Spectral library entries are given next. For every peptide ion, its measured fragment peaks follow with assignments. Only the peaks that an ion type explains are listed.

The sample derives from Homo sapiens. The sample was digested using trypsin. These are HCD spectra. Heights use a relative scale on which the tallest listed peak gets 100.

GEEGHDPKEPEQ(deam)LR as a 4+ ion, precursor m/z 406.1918
158.093 / 9 (y1-NH3);
159.077 / 48 (a2);
175.119 / 34 (y1);
187.071 / 16 (b2);
271.177 / 6 (y2-NH3);
288.203 / 59 (y2);
306.119 / 25 (internal-EGH-H2O);
310.115 / 15 (internal-GHD);
313.168 / 4 (y5-H2O^2);
322.174 / 26 (y5^2);
324.131 / 12 (internal-EGH);
337.187 / 17 (internal-PKE-H2O);
338.135 / 3 (internal-EPE-H2O);
355.197 / 27 (internal-PKE);
356.145 / 6 (internal-EPE);
399.234 / 13 (y3-H2O);
417.245 / 40 (y3);
439.157 / 24 (internal-EGHD);
450.742 / 5 (y7^2);
452.248 / 4 (internal-PKEP);
469.227 / 3 (internal-PEQ(deam)L);
470.224 / 7 (internal-DPKE);
490.210 / 3 (b9^2);
490.261 / 4 (y8-H2O^2);
499.268 / 10 (y8^2);
528.277 / 19 (y4-H2O);
546.288 / 25 (y4);
625.219 / 4 (b6);
625.328 / 4 (y5-H2O);
626.312 / 4 (y5-NH3);
643.341 / 100 (y5);
754.371 / 17 (y6-H2O);
772.382 / 27 (y6);
900.474 / 9 (y7);
997.527 / 4 (y8)
Assignment confidence: confident